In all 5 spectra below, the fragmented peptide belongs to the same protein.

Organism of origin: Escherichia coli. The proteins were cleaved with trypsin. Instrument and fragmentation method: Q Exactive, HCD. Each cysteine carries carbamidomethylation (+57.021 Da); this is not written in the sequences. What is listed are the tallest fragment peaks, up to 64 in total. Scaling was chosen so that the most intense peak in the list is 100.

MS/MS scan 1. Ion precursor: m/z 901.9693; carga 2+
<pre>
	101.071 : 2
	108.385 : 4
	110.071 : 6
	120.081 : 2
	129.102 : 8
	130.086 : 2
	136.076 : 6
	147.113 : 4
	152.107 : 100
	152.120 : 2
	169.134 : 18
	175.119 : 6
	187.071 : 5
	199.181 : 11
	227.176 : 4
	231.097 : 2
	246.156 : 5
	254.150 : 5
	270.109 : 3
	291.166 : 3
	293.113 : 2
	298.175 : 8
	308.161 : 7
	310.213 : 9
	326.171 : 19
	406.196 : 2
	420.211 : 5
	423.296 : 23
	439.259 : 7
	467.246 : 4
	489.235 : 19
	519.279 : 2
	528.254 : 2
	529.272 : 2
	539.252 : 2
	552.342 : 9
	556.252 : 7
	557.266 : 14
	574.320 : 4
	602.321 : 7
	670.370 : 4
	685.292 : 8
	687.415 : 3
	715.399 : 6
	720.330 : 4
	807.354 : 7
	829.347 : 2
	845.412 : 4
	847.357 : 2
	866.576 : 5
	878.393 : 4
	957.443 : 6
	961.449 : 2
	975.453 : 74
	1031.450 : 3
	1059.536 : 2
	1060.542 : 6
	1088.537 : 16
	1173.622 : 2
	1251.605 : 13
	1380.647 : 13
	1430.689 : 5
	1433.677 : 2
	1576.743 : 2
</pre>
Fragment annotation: y9+ = 975.45, b3+ = 423.30, internal-K[Crotonyl]EY = 489.24, internal-K[Crotonyl]E = 326.17, y10+ = 1088.54, y5+ = 557.27, y12+ = 1380.65, y11+ = 1251.61, a2+ = 199.18, b4+ = 552.34, internal-LK[Crotonyl] = 310.21, internal-PASYHE = 685.29, y1-H2O+ = 129.10, internal-K[Crotonyl]E-CO = 298.18, internal-LK[Crotonyl]EY = 602.32, y7+ = 807.35, internal-K[Crotonyl]E-H2O = 308.16, internal-PASYH = 556.25, y9-H2O+ = 957.44, b5+ = 715.40, imm H = 110.07, imm Y = 136.08, internal-EG = 187.07, y4+ = 420.21, y1+ = 147.11, b2+ = 227.18, y8+ = 878.39, y14++ = 845.41, y6+ = 720.33, y3+ = 291.17, internal-EYL = 406.20, internal-EY = 293.11, y5-H2O+ = 539.25, y1-NH3+ = 130.09, y13+ = 1576.74
Proposed sequence: LLK[Crotonyl]EYLPASYHEGSK
Reliability: 99%

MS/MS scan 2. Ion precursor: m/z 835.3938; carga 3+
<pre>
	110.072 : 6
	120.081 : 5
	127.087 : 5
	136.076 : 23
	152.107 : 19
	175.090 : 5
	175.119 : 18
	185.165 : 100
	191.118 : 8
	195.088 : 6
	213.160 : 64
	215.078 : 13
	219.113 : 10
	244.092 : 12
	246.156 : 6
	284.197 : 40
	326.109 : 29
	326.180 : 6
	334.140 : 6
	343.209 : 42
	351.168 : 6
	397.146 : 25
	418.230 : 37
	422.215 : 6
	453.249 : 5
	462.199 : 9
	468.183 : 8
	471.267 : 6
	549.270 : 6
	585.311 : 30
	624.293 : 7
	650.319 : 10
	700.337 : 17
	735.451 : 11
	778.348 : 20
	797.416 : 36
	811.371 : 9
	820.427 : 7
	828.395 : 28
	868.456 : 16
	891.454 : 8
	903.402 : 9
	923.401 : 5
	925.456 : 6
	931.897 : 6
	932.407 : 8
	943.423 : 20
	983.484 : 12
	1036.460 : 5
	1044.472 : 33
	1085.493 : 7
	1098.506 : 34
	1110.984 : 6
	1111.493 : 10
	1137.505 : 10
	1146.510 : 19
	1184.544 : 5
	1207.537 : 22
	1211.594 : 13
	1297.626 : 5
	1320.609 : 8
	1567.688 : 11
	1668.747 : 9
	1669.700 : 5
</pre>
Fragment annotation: a2+ = 185.17, b2+ = 213.16, y3+ = 343.21, b3+ = 284.20, y9+ = 1044.47, y5+ = 585.31, y7+ = 828.40, imm Y = 136.08, y10+ = 1207.54, y8+ = 943.42, y21++ = 1146.51, y1+ = 175.12, y6+ = 700.34, internal-DQ = 244.09, y13+ = 1567.69, y21-H2O++ = 1137.51, y20++ iso1 = 1111.49, y7-NH3+ = 811.37, y15++ = 903.40, internal-TSCL = 462.20, y11+ = 1320.61, y3-NH3+ = 326.18, internal-GH = 195.09, y4+ = 471.27, imm H = 110.07, y2+ = 246.16, y20++ = 1110.98, y19-H2O++ = 1036.46, b13+ = 1297.63, b12+ = 1184.54, y16-NH3++ = 923.40
Proposed sequence: LVAMGGIGHTSCLYTDQDNQPAR
Reliability: 99%

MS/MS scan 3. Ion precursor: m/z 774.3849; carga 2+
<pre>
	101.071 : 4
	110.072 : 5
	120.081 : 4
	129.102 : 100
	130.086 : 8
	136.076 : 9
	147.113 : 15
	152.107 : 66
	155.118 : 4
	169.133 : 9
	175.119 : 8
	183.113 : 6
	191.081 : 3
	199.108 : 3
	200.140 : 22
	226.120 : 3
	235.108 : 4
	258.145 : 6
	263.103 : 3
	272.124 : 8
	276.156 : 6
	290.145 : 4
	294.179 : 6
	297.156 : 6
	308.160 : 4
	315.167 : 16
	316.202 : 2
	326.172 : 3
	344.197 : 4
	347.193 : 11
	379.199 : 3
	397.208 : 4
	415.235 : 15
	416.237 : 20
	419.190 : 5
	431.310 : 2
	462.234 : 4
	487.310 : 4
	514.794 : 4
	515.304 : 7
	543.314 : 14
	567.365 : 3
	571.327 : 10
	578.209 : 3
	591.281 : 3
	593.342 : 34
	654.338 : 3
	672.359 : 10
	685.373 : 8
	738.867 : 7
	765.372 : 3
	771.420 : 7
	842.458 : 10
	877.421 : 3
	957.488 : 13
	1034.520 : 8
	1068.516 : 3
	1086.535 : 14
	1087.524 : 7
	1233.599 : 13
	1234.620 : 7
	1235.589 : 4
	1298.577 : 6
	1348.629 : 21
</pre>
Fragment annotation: y1-H2O+ = 129.10, b2+ = 200.14, y11+ = 1348.63, b3+ = 315.17, y1+ = 147.11, y4+ = 543.31, y9+ = 1086.54, y8+ = 957.49, y10+ = 1233.60, y3+ = 347.19, y7+ = 842.46, y5+ = 672.36, y1-NH3+ = 130.09, y12++ = 738.87, y6+ = 771.42, b2-NH3+ = 183.11, y2-H2O+ = 258.15, y2+ = 276.16, b3-H2O+ = 297.16, internal-EK[Crotonyl]A = 397.21, imm F = 120.08, b4+ = 462.23, y9-H2O+ = 1068.52, b5+ = 591.28, internal-EK[Crotonyl]A-H2O = 379.20, parent-H2O++ = 765.37, y5-H2O+ = 654.34
Proposed sequence: AKDFEDAVEK[Crotonyl]AEK
Reliability: 99%

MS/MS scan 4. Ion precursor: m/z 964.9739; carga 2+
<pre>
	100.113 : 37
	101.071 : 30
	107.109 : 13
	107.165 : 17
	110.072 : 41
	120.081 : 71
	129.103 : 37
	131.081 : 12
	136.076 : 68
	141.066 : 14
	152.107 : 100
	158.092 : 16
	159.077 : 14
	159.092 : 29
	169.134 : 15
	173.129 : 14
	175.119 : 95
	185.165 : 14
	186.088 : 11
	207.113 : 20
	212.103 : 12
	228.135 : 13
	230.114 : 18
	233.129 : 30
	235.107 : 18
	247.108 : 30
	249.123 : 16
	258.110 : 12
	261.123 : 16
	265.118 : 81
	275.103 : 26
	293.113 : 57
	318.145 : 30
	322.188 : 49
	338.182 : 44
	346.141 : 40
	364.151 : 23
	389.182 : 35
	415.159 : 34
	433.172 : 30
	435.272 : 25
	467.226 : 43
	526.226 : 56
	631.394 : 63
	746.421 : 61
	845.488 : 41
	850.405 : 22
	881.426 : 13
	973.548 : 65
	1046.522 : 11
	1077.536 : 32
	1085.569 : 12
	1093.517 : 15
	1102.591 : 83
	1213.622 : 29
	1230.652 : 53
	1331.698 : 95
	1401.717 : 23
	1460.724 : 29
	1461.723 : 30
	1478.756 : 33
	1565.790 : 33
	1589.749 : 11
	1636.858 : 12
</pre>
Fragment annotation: y10+ = 1331.70, y1+ = 175.12, y8+ = 1102.59, a2+ = 265.12, imm F = 120.08, imm Y = 136.08, y7+ = 973.55, y4+ = 631.39, y5+ = 746.42, b2+ = 293.11, y9+ = 1230.65, y2+ = 322.19, y6+ = 845.49, b3-H2O+ = 346.14, y12+ = 1565.79, y11+ = 1478.76, imm Q = 101.07, b4-H2O+ = 433.17, y9-NH3+ = 1213.62, b2-H2O+ = 275.10, y3+ = 435.27, b3+ = 364.15, internal-YA-CO = 207.11, internal-YA = 235.11, internal-TQ = 230.11, internal-FT = 249.12, y1-NH3+ = 158.09, internal-AS = 159.08, internal-AS-H2O = 141.07, internal-QV = 228.14, internal-AS-CO = 131.08, y8-NH3+ = 1085.57, internal-TQ-H2O = 212.10, internal-QE = 258.11, b13-H2O+ = 1589.75
Proposed sequence: EYASFTQEQVDK[Crotonyl]IFR
Reliability: 99%

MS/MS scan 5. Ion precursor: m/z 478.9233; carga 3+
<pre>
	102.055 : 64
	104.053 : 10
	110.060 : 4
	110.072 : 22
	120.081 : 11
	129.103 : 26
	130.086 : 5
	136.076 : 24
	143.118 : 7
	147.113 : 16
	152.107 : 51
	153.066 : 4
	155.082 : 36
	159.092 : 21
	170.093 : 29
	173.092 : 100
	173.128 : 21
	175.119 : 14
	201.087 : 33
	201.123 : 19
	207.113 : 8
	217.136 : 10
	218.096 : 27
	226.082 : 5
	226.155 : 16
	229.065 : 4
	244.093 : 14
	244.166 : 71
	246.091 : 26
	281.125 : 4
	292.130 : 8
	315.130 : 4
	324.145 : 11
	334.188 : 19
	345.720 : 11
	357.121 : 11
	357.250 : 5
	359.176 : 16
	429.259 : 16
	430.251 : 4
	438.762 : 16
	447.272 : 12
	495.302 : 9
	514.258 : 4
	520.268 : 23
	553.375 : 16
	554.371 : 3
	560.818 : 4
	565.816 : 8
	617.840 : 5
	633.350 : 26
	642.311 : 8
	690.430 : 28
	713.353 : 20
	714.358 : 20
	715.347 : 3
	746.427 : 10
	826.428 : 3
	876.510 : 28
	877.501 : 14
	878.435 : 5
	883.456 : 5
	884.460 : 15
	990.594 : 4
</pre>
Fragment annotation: a2+ = 173.09, y2+ = 244.17, imm E = 102.06, b2+ = 201.09, y6+ = 876.51, y5+ = 690.43, internal-LWHK[Crotonyl] = 633.35, y1-H2O+ = 129.10, internal-WHK[Crotonyl] = 520.27, imm H = 110.07, imm W = 159.09, y2-H2O+ = 226.16, y4+ = 553.38, y1+ = 147.11, y6++ = 438.76, internal-NML = 359.18, internal-HK[Crotonyl]L = 447.27, y5++ = 345.72, imm M = 104.05, y7++ = 495.30, y9++ = 617.84, y3+ = 357.25, y1-NH3+ = 130.09, b3+ = 315.13, y8++ = 560.82, y6-NH3++ = 430.25
Proposed sequence: AENMLWHK[Crotonyl]LPK
Reliability: 99%
Probable second peptide in the scan: LSIAYGIAQAMHR [z=3] - y1+ = 175.12, b2+ = 201.12, y4+ = 514.26, y5+ = 642.31, y6+ = 713.35, y8+ = 883.46

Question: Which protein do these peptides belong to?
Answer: Bifunctional aldehyde-alcohol dehydrogenase AdhE (adhE, P0A9Q8).

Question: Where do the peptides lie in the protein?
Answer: EYASFTQEQVDKIFR (22-36), AKDFEDAVEKAEK (346-358), LVAMGGIGHTSCLYTDQDNQPAR (359-381), AENMLWHKLPK (448-458), LLKEYLPASYHEGSK (681-695).

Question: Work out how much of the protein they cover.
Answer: The covered part amounts to 77 of 891 residues (9%).